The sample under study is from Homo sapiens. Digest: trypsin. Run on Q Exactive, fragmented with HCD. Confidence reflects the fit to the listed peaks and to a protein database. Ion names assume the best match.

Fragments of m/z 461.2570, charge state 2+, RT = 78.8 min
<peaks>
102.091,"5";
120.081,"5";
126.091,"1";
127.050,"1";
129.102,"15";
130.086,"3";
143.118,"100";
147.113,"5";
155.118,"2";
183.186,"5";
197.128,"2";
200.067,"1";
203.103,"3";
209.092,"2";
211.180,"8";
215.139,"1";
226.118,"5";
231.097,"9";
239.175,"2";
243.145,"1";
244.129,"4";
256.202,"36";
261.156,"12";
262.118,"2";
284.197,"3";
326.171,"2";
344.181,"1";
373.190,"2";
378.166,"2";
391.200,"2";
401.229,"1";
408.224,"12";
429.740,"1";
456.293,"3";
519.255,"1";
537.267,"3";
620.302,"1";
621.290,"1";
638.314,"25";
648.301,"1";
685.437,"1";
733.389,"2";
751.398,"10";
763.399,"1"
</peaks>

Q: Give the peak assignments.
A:
120.081: immonium F
129.102: y1-18
130.086: y1-17
143.118: a1
147.113: y1
197.128: internal LT-18
203.103: internal TE-28
215.139: internal LT
231.097: internal TE
243.145: y2-18
244.129: y2-17
256.202: a2
261.156: y2
262.118: internal FN
284.197: b2
326.171: internal LTE-18
344.181: internal LTE
378.166: internal TEF
391.200: y3-17
408.224: y3
519.255: y4-18
537.267: y4
620.302: y5-18
621.290: y5-17
638.314: y5
733.389: y6-18
751.398: y6

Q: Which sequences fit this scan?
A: [+57.0215]-LLTEFNK (0.90)